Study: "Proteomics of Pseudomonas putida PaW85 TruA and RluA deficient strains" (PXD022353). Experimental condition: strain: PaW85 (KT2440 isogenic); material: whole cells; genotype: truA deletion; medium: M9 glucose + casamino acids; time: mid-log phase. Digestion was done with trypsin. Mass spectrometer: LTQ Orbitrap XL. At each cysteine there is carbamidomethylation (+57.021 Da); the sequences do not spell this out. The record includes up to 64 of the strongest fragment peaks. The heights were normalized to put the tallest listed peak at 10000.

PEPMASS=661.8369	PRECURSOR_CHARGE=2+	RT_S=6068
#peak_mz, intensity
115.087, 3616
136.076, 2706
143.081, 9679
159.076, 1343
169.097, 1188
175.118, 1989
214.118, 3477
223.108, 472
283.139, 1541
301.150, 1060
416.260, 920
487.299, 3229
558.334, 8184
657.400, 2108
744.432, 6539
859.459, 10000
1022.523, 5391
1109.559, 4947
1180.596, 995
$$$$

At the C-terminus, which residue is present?
Arginine, i.e. R.

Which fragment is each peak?
175.12 is y1 +R, 416.26 is y3 +LQ, 487.30 is y4 +A, 558.33 is y5 +A, 657.40 is y6 +V, 744.43 is y7 +S, 859.46 is y8 +D, 1022.52 is y9 +Y, 1109.56 is y10 +S, 1180.60 is y11 +A, 143.08 is b2 +AA, 214.12 is b3 +A, 301.15 is b4 +S, 283.14 is b4-H2O, 115.09 is a2, 159.08 is int AS, 136.08 is imm(Y)

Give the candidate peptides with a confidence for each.
AAASYDSVAALQR (0.99)

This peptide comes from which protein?
Malonyl-[acyl-carrier protein] O-methyltransferase (bioC, Q88QW9), residues 26 to 38.